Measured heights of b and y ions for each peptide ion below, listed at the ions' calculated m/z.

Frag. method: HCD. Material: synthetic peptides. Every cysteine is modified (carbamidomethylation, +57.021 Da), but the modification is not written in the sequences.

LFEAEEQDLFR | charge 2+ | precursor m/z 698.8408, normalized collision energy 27
-----
[175.119, 10] "y1"
[261.160, 69] "b2"
[322.187, 14] "y2"
[390.202, 26] "b3"
[435.271, 12] "y3"
[461.239, 9] "b4"
[504.243, 2] "y8^2"
[550.298, 17] "y4"
[568.765, 5] "y9^2"
[590.282, 3] "b5"
[642.299, 12] "y10^2"
[678.357, 26] "y5"
[719.325, 3] "b6"
[807.400, 40] "y6"
[936.442, 49] "y7"
[962.410, 2] "b8"
[1007.479, 81] "y8"
[1136.522, 100] "y9"
[1283.590, 11] "y10"
-----

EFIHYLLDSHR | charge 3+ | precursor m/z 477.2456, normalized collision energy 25
-----
[156.593, 4] "y2^2"
[175.119, 8] "y1"
[200.109, 33] "y3^2"
[257.622, 15] "y4^2"
[277.118, 6] "b2"
[312.178, 10] "y2"
[314.164, 15] "y5^2"
[370.706, 4] "y6^2"
[399.210, 39] "y3"
[402.208, 2] "b6^2"
[452.238, 11] "y7^2"
[514.237, 100] "y4"
[520.767, 38] "y8^2"
[527.261, 3] "b4"
[577.309, 25] "y9^2"
[627.321, 37] "y5"
[650.844, 7] "y10^2"
[690.325, 6] "b5"
[740.405, 6] "y6"
[803.409, 10] "b6"
[903.468, 7] "y7"
[1031.520, 2] "b8"
-----

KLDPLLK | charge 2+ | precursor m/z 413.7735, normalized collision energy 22
-----
[147.113, 38] "y1"
[242.186, 8] "b2"
[260.197, 15] "y2"
[357.213, 54] "b3"
[470.334, 100] "y4"
[567.350, 15] "b5"
[585.361, 38] "y5"
[680.434, 29] "b6"
[698.445, 65] "y6"
-----

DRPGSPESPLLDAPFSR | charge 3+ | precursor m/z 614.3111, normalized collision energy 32
-----
[175.119, 7] "y1"
[253.640, 13] "y4^2"
[262.151, 4] "y2"
[272.135, 10] "b2"
[289.158, 2] "y5^2"
[305.651, 3] "b6^2"
[370.172, 3] "b7^2"
[403.214, 1] "y7^2"
[409.219, 7] "y3"
[413.688, 14] "b8^2"
[426.210, 1] "b4"
[462.215, 36] "b9^2"
[506.272, 75] "y4"
[508.282, 25] "y9^2"
[513.242, 34] "b5"
[518.757, 10] "b10^2"
[551.798, 3] "y10^2"
[575.299, 5] "b11^2"
[577.309, 92] "y5"
[610.294, 1] "b6"
[632.812, 1] "b12^2"
[692.336, 100] "y6"
[739.337, 33] "b7"
[805.420, 60] "y7"
[826.369, 49] "b8"
[918.504, 15] "y8"
[1015.557, 13] "y9"
[1036.506, 27] "b10"
[1102.589, 3] "y10"
[1264.617, 3] "b12"
-----

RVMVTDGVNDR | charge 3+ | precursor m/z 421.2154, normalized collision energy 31
-----
[175.119, 39] "y1"
[252.132, 3] "y4^2"
[256.177, 19] "b2"
[290.146, 9] "y2"
[294.170, 8] "b5^2"
[387.217, 76] "b3"
[404.189, 100] "y3"
[486.286, 74] "b4"
[503.257, 16] "y4"
[560.279, 59] "y5"
[587.333, 15] "b5"
[675.306, 39] "y6"
[702.360, 12] "b6"
[759.382, 27] "b7"
[776.353, 11] "y7"
-----

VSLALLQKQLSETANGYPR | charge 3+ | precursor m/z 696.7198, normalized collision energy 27
-----
[175.119, 22] "y1"
[187.108, 26] "b2"
[272.172, 56] "y2"
[300.192, 15] "b3"
[303.653, 15] "y5^2"
[371.229, 37] "b4"
[389.696, 15] "y7^2"
[435.235, 11] "y3"
[484.313, 30] "b5"
[491.308, 19] "b9^2"
[492.257, 48] "y4"
[597.397, 22] "b6"
[606.299, 96] "y5"
[677.337, 93] "y6"
[682.352, 44] "y12^2"
[746.381, 19] "y13^2"
[778.384, 81] "y7"
[802.923, 74] "y14^2"
[859.465, 70] "y15^2"
[894.984, 74] "y16^2"
[907.427, 48] "y8"
[951.526, 44] "y17^2"
[981.609, 37] "b9"
[994.459, 100] "y9"
[995.042, 37] "y18^2"
[1094.693, 19] "b10"
[1107.543, 26] "y10"
[1235.601, 19] "y11"
[1363.696, 11] "y12"
-----

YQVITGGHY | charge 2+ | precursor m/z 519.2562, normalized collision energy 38
-----
[182.081, 3] "y1"
[292.129, 100] "b2"
[319.140, 72] "y2"
[376.162, 18] "y3"
[391.198, 12] "b3"
[428.719, 7] "b8^2"
[433.183, 37] "y4"
[534.231, 70] "y5"
[647.315, 37] "y6"
[746.383, 31] "y7"
-----

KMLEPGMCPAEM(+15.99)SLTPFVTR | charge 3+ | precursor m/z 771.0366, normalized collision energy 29
-----
[175.119, 9] "y1"
[260.143, 2] "b2"
[310.182, 15] "y5^2"
[360.706, 4] "y6^2"
[373.227, 6] "b3"
[375.235, 9] "y3"
[474.211, 4] "b8^2"
[502.269, 42] "b4"
[522.303, 6] "y4"
[534.281, 3] "y9^2"
[558.256, 4] "b10^2"
[598.803, 2] "y10^2"
[599.322, 3] "b5"
[619.356, 100] "y5"
[622.777, 5] "b11^2"
[656.344, 7] "b6"
[682.848, 22] "y12^2"
[720.404, 75] "y6"
[762.863, 14] "y13^2"
[787.384, 23] "b7"
[833.488, 22] "y7"
[905.420, 21] "y16^2"
[920.520, 42] "y8"
[947.415, 39] "b8"
[1067.555, 19] "y9"
[1115.505, 16] "b10"
[1196.598, 13] "y10"
[1244.547, 12] "b11"
[1267.635, 4] "y11"
[1364.688, 8] "y12"
-----

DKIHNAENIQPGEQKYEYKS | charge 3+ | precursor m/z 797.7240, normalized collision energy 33
-----
[106.050, 2] "y1"
[199.108, 1] "y3^2"
[234.145, 32] "y2"
[244.129, 16] "b2"
[340.180, 3] "b6^2"
[357.213, 14] "b3"
[397.208, 20] "y3"
[404.701, 12] "b7^2"
[461.723, 94] "b8^2"
[473.237, 2] "y7^2"
[494.272, 26] "b4"
[518.265, 51] "b9^2"
[526.251, 8] "y4"
[537.759, 2] "y8^2"
[582.294, 22] "b10^2"
[608.315, 11] "b5"
[614.796, 65] "y10^2"
[678.825, 2] "y11^2"
[689.314, 15] "y5"
[792.389, 13] "y13^2"
[808.395, 25] "b7"
[817.409, 13] "y6"
[922.438, 78] "b8"
[945.468, 9] "y7"
[949.450, 5] "y16^2"
[997.982, 6] "b17^2"
[1017.979, 12] "y17^2"
[1035.522, 51] "b9"
[1074.510, 6] "y8"
[1079.514, 3] "b18^2"
[1131.532, 12] "y9"
[1163.580, 34] "b10"
[1228.584, 100] "y10"
-----